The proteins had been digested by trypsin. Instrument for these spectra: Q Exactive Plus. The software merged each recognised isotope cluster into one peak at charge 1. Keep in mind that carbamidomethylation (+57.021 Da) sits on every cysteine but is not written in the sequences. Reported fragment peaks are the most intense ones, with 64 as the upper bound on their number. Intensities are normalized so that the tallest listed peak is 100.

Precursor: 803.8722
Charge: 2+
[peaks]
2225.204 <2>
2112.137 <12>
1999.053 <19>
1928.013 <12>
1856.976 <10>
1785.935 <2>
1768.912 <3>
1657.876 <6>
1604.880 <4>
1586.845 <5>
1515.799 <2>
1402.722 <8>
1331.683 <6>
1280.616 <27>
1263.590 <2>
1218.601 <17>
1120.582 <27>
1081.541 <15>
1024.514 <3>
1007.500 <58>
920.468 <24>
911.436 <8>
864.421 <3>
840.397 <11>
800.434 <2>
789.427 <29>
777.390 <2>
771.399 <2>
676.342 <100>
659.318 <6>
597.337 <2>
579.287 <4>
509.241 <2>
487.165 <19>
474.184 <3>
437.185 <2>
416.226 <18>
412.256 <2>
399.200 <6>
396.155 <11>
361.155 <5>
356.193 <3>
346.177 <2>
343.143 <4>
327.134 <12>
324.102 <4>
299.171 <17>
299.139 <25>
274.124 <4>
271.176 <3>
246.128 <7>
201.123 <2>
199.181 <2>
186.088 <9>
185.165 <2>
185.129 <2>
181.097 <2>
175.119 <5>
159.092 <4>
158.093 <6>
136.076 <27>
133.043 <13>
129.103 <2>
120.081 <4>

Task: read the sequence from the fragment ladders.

The precursor appears at m/z 803.8722 with charge 2+; its neutral mass is 1605.730 Da.

From a start of water plus a proton (19.018), the y ions read from the C-terminal end:
y1 175.119: +156.101 = R
y(n) 416.226: +241.107 = a gap, not read here
y(n) 579.287: +163.061 = Y
y(n) 676.342: +97.055 = P
y(n) 789.427: +113.085 = L/I
y(n) 920.468: +131.041 = M
y(n) 1007.500: +87.032 = S
y(n) 1120.582: +113.082 = L/I
y(n) 1280.616: +160.034 = C(+57.02)
From the last y ion to the intact peptide (MH+): 326.12 = a mass that would fit Y + Y

b ladder, starting at 1.007 for a proton, read from the N-terminus:
b2 327.134: +326.127 = a mass that would fit Y + Y
b3 487.165: +160.031 = C(+57.02)

Result: <gap 326.127>CLSMLPY<gap 241.107>R, incomplete where a mass is shown. Each L may be isoleucine.

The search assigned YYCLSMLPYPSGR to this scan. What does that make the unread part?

YY accounts for the 326.127 gap (calc. 326.127).
PSG accounts for the 241.107 gap (calc. 241.106).
The peptide's calculated mass is 1605.732 Da.

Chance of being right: 0.99
What each peak is: 133.043 [imm(C(cam))], 136.076 [imm(Y)], 158.093 [y1-NH3], 175.119 [y1], 201.123 [internal LS], 246.128 [internal CL-CO], 274.124 [internal CL], 299.139 [a2], 324.102 [internal YC], 327.134 [b2], 343.143 [internal CLS-H2O], 361.155 [internal CLS], 399.200 [y4-NH3], 416.226 [y4], 437.185 [internal YCL], 487.165 [b3], 579.287 [y5], 659.318 [y6-NH3], 676.342 [y6], 789.427 [y7], 920.468 [y8], 1007.500 [y9], 1120.582 [y10], 1263.590 [y11-NH3], 1280.616 [y11]